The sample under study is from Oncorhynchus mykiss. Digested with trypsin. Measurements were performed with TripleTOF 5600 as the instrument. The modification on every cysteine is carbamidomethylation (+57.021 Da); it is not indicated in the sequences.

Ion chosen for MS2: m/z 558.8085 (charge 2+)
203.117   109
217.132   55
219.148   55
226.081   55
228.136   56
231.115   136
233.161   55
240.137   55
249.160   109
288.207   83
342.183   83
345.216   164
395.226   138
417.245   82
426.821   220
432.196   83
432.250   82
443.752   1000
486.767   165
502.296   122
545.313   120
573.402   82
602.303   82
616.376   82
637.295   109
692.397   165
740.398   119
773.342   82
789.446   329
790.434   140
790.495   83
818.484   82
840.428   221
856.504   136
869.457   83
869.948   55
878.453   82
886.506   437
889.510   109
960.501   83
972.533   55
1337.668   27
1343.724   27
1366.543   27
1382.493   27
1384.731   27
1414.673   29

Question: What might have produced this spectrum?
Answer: VMPPFLSPTK (99%)

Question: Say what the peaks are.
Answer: 345.216 [y_3], 432.250 [y_4], 692.397 [y_6], 789.446 [y_7], 395.226 [y_7 2+], 886.506 [y_8], 443.752 [y_8 2+], 231.115 [b_2], 869.457 [b_8], 342.183 [internal PPF]

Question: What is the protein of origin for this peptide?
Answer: Synaptopodin 2 (SYNPO2, A0A8C7UVL9), residues 1663 to 1672 (other genes whose proteins hold it: 1).

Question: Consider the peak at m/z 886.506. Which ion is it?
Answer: Identity of m/z 886.506: y_8 - the last 8 residues (PPFLSPTK), charge 1+.